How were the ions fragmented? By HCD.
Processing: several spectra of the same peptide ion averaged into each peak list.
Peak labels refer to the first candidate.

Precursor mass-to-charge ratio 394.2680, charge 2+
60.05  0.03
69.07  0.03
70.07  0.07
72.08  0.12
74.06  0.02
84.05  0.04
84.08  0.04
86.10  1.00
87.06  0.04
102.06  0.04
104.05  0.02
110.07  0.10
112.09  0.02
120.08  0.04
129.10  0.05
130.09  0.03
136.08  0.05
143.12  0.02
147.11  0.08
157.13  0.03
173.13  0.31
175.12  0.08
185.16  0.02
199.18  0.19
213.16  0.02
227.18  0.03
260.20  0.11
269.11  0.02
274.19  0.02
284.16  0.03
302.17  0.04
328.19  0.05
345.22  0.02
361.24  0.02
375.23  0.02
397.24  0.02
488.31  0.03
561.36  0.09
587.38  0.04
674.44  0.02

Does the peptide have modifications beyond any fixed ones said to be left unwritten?
Negative.

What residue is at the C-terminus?
The residue is lysine (K).

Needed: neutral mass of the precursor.
786.521 Da, which is the difference m/z − 1.00728 multiplied by 2.

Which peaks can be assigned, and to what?
60.05 = Imm-S, 74.06 = Imm-T, 84.08 = Imm-K-NH3, 86.10 = Imm-L/I, 129.10 = y1-H2O, 130.09 = y1-NH3, 147.11 = y1, 199.18 = a2, 227.18 = b2, 260.20 = y2, 284.16 = int SLT-H2O, 302.17 = int SLT, 361.24 = y3, 561.36 = y5, 674.44 = y6

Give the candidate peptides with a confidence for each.
1) IISLTIK | 99%

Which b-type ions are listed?
b2.

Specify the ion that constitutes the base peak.
mz=86.10; ion=Imm-L/I; description=the immonium ion of leucine or isoleucine

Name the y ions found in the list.
y1, y2, y3, y5 and y6.

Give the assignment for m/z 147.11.
Ion y1 is the peak at m/z 147.11: the last residue (K), charge 1+.